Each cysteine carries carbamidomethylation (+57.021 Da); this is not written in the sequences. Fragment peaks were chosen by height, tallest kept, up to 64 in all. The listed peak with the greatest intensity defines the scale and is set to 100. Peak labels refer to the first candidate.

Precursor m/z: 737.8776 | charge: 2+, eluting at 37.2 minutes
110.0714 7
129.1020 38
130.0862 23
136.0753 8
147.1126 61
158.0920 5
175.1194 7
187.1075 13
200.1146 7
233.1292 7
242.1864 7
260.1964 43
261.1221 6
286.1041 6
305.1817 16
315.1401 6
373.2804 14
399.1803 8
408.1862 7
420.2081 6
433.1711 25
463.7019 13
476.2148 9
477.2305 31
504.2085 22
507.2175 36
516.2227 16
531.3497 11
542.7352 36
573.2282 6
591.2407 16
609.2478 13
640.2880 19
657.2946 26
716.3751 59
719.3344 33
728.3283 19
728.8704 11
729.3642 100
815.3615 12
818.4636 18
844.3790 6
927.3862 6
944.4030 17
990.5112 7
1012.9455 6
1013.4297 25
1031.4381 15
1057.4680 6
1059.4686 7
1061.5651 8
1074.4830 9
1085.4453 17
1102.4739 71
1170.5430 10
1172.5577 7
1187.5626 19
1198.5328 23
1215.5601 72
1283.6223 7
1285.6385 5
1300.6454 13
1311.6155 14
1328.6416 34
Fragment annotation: {"129.10": "y1-H2O", "130.09": "y1-NH3", "147.11": "y1", "200.11": "b1", "242.19": "y2-H2O", "260.20": "y2", "315.14": "b2", "373.28": "y3", "399.18": "b8-H2O^2", "408.19": "b8^2", "463.70": "b9-H2O^2", "507.22": "b10-H2O^2", "516.22": "b10^2", "531.35": "y5", "542.74": "b11-H2O^2", "657.29": "b6", "728.33": "b7", "728.87": "prec-H2O^2", "729.36": "prec-NH3^2", "815.36": "b8", "818.46": "y8", "927.39": "b9-NH3", "944.40": "b9", "990.51": "y10", "1013.43": "b10-H2O", "1031.44": "b10", "1074.48": "a11", "1085.45": "b11-NH3", "1102.47": "b11", "1187.56": "a12", "1198.53": "b12-NH3", "1215.56": "b12", "1300.65": "a13", "1311.62": "b13-NH3", "1328.64": "b13"}
Sequences that fit:
  (+43.01)-RDVAGDASESALLK [75%]

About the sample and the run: Organisms in this study: Homo sapiens and Mus musculus. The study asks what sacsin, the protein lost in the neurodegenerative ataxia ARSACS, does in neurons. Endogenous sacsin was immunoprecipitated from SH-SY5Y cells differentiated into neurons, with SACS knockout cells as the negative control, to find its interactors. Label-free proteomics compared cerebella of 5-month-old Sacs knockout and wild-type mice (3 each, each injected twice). The enzyme used for digestion was trypsin. Fragmentation used: HCD.